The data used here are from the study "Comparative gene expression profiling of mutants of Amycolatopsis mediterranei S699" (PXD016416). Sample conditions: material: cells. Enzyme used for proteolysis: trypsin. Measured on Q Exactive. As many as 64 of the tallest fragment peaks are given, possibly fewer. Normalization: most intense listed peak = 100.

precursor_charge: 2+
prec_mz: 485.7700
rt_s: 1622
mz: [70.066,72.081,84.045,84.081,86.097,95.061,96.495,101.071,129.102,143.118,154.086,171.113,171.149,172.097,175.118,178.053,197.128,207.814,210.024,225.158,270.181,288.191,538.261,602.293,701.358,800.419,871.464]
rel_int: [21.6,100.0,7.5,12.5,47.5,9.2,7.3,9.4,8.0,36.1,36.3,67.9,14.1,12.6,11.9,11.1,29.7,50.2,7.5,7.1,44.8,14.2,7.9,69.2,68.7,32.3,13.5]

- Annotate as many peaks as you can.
  175.118 y1 +R | 602.293 y6 | 701.358 y7 +V | 800.419 y8 +V | 871.464 y9 +A | 171.113 b2 +VA | 270.181 b3 +V | 143.118 a2 | 70.066 Imm-P | 72.081 Imm-V

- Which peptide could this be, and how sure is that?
  VAVVDSGAPR
Posterior probability: 0.99

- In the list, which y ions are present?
  y1, y6, y7, y8 and y9.

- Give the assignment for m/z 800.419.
  The ion y8 gives the peak at m/z 800.419; it corresponds to the last 8 residues (VVDSGAPR), charge 1+.

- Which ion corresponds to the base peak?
  You are looking at Imm-V at m/z 72.081, which corresponds to the immonium ion of valine.

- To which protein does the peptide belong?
  Thioredoxin reductase (RAM_21455, A0A9R0NY33), residues 32 to 41.